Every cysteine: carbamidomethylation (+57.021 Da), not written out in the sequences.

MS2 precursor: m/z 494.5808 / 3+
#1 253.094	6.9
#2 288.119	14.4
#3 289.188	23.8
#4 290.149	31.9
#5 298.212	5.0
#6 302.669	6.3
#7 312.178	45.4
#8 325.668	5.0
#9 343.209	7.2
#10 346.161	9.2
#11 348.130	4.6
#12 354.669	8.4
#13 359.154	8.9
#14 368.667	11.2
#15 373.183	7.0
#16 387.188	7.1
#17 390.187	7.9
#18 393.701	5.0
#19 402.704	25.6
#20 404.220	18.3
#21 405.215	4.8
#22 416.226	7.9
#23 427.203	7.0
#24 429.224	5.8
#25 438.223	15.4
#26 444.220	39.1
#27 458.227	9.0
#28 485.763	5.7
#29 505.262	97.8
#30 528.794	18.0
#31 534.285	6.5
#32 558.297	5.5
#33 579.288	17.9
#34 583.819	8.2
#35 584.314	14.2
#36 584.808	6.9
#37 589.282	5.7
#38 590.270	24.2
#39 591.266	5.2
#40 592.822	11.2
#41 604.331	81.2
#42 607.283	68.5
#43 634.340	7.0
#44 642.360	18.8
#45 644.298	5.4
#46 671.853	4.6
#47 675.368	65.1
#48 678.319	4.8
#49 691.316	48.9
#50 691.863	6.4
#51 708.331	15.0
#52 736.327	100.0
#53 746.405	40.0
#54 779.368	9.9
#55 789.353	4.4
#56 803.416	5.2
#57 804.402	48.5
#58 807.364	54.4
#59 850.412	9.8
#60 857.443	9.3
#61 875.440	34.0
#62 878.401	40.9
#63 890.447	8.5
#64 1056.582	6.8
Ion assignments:
| m/z | ion |
|---|---|
| 289.188 | y3 |
| 505.262 | y5 |
| 604.331 | y6 |
| 302.669 | y6^2 |
| 675.368 | y7 |
| 746.405 | y8 |
| 875.440 | y9 |
| 438.223 | y9^2 |
| 373.183 | b3 |
| 444.220 | b4 |
| 607.283 | b5 |
| 736.327 | b6 |
| 368.667 | b6^2 |
| 807.364 | b7 |
| 878.401 | b8 |
| 387.188 | y4-NH3 |
| 857.443 | y9-H2O |
| 429.224 | y9-H2O^2 |
| 789.353 | b7-H2O |
| 416.226 | a4 |
| 579.288 | a5 |
| 708.331 | a6 |
| 779.368 | a7 |
| 850.412 | a8 |
| 288.119 | internal TDA |
| 359.154 | internal TDAA |
Call: TRDAYEAAVTDAAK
P(correct): 0.99
Also possible: none in contention
Bond coverage: 8 of 13
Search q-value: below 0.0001
Protein: D-alanine--D-alanine ligase (ddl, Q1D0T3)
Taxon: Myxococcus xanthus

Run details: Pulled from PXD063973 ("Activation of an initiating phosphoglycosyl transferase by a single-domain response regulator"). The sample originates from Myxococcus xanthus DK 1622. Experimental condition: strain: DK1622 background; material: cells. The protein sample was treated with trypsin for digestion. The fragmentation method was HCD, and the measurements were made on Orbitrap Exploris 480.